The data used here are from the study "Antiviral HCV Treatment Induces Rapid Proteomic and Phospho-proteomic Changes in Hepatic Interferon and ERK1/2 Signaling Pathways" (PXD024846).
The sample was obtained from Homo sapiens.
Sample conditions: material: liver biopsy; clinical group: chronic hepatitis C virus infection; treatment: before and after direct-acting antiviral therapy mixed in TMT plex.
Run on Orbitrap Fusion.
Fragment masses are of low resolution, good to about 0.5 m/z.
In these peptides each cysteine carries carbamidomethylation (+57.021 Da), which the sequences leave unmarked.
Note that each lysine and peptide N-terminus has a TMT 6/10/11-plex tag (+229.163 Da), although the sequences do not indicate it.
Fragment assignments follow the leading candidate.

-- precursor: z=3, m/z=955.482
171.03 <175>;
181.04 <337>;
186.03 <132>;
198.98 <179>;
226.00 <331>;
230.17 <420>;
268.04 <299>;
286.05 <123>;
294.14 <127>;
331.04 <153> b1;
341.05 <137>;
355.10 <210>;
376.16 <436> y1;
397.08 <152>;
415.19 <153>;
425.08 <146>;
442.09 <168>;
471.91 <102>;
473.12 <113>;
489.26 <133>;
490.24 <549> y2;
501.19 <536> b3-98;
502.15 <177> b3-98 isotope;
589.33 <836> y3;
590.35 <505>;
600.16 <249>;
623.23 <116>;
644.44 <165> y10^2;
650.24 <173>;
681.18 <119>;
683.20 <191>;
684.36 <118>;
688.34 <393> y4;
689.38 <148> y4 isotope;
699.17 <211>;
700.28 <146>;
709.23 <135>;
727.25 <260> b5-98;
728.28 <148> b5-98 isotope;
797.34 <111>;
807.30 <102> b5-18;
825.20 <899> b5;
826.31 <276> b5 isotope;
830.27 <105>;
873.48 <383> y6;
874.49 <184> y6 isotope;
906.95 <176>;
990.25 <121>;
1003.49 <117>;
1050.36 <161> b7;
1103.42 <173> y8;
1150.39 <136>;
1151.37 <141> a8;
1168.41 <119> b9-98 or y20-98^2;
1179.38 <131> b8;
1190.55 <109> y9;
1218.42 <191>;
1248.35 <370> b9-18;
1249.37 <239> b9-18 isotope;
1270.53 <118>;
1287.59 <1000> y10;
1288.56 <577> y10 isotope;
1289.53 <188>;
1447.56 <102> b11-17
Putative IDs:
1. TTS(+79.97)PEPQESPTLPSTEGQVVNK: fairly confident
2. TT(+79.97)SPEPQESPTLPSTEGQVVNK: doubtful
PTMs: phosphorylation on S3
Formula: C114[13C]8H201N28[15N]2O46P
Calculated monoisotopic mass: 2863.4258 Da
Intensity explained: 57%
Precursor neutral mass: 2863.424 Da